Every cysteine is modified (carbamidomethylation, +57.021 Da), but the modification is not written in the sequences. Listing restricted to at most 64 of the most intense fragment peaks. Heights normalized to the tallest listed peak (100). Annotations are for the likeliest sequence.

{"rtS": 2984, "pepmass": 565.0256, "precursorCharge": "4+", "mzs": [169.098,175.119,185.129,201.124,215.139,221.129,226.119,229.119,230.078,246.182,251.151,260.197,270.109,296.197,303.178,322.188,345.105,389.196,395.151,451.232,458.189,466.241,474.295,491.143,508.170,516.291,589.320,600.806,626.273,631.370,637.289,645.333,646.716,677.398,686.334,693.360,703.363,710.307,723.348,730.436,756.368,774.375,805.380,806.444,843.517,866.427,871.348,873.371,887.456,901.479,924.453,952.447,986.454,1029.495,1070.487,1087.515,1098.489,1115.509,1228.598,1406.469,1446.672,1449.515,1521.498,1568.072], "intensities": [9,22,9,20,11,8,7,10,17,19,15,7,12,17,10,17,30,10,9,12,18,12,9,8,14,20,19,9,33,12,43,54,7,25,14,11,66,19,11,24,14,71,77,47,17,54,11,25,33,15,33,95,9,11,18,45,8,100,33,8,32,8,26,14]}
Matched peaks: 246.182 (y2 +VK), 474.295 (y4 +DI), 589.320 (y5 +D), 703.363 (y6 +N), 866.427 (y7 +Y), 1029.495 (y8 +Y), 637.289 (b5), 805.380 (b7 +PA), 952.447 (b8 +F), 1115.509 (b9 +Y), 1228.598 (b10 +L), 686.334 (y6-NH3), 226.119 (b2-NH3), 322.188 (b3-H2O), 1098.489 (b9-NH3), 924.453 (a8), 1087.515 (a9), 345.105 (int NDD), 395.151 (int PCH), 458.189 (int NDDI), 508.170 (int YNDD), 710.307 (int PCHPAF)
Interpretation: KNPCHPAFYLYYNDDIVK - confident
Modifications: only the fixed ones
Calculated monoisotopic mass: 2256.0674 Da
Error: +2.6 ppm
Matched intensity: 49%
Cleavages seen: 10 of 17
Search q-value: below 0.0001
Likely co-fragmented peptide: IHALEIEIEENVQR, charge 3, m/z 564.97; its peaks: 175.119 (y1), 251.151 (b2), 303.178 (y2), 516.291 (y4), 645.333 (y5), 677.398 (b6), 774.375 (y6), 806.444 (b7), 887.456 (y7)

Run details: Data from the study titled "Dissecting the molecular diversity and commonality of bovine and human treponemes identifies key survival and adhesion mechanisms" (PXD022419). Conditions of this sample: organism: Treponema phagedenis; material: cell pellet. The protease used was trypsin. Instrument of acquisition: Q Exactive.